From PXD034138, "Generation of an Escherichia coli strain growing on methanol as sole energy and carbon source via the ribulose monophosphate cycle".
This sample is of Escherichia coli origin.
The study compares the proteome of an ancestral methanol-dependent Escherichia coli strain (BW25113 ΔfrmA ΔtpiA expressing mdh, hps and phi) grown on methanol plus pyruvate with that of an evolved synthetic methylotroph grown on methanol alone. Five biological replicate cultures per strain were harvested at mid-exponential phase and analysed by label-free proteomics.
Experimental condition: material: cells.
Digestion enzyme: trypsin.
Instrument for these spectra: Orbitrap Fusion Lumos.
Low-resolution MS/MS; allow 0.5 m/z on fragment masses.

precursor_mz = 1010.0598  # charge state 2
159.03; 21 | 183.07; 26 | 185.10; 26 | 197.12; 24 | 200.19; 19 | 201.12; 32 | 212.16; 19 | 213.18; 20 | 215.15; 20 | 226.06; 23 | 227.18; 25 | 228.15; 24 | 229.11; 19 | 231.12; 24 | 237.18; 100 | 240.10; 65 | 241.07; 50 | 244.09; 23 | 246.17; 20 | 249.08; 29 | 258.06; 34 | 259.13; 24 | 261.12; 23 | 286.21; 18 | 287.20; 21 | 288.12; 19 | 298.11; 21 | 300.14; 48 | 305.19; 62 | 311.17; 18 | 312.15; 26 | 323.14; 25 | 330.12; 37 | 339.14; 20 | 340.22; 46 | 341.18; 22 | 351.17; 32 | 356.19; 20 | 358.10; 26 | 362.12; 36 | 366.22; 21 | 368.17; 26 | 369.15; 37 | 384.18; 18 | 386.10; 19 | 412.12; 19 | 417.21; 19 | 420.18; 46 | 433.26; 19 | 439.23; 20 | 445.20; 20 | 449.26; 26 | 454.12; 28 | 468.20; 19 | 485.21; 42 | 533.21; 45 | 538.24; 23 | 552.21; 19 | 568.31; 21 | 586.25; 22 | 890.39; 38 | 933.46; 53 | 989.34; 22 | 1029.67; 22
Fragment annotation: 240.10: b2-18; 305.19: y3; 420.18: y4; 533.21: y5; 485.21: b4; 890.39: y10; 369.15: b3-17; 258.06: b2; 368.17: b3-18; 358.10: a3; 231.12: y2-17; 989.34: y11; 586.25: b5; 568.31: b5-18; 386.10: b3; 468.20: b4-17
Top candidate: EQKVTFLLAVGGGSVLDGTK
Confidence: 0.90
Mods: none; Theoretical neutral mass: 2018.1048 Da; Precursor mass error: +0.1 ppm; Share of listed intensity explained: 30%; Backbone bonds with an ion: 9 of 19; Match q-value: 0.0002; From protein: NADPH-dependent aldehyde reductase YqhD (yqhD, Q46856); Location: 83-102; Organism: Escherichia coli; Precursor neutral mass: 2018.105 Da